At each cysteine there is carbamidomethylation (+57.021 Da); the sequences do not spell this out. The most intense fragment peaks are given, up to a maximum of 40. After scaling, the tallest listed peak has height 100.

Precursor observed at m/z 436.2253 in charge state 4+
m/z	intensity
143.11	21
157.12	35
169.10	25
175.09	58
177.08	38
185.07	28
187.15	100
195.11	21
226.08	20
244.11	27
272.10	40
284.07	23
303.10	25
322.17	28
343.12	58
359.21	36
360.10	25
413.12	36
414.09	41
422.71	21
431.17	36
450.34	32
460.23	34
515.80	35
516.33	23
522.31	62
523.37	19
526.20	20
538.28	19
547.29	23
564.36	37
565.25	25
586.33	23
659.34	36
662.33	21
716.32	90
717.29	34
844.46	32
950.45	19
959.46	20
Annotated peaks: [(157.12, "y1-18"), (175.09, "y1"), (343.12, "b3-17"), (359.21, "y3"), (413.12, "b4-18"), (414.09, "b4-17"), (422.71, "y7^2+"), (431.17, "b4"), (515.80, "y9^2+"), (522.31, "y4"), (523.37, "y4 M+1"), (526.20, "b5-18"), (564.36, "y10^2+"), (659.34, "y5"), (716.32, "y6"), (717.29, "y6 M+1"), (844.46, "y7"), (959.46, "y8")]
Sequence: QCAALAPADKGHYLAR [99%]
Elemental formula: C75H120N24O22S; Theoretical neutral mass: 1740.8730 Da; Protein match: Ferrichrome outer membrane transporter/phage receptor (fhuA, P06971); Residues: 361-376; Precursor neutral mass: 1740.872 Da

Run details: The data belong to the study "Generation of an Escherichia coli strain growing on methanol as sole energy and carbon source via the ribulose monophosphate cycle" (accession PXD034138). The sample under study is from Escherichia coli. The sample: material: cells. The digesting enzyme was trypsin. Spectra were acquired on Orbitrap Fusion Lumos. MS2 resolution: low (0.5 m/z tolerance).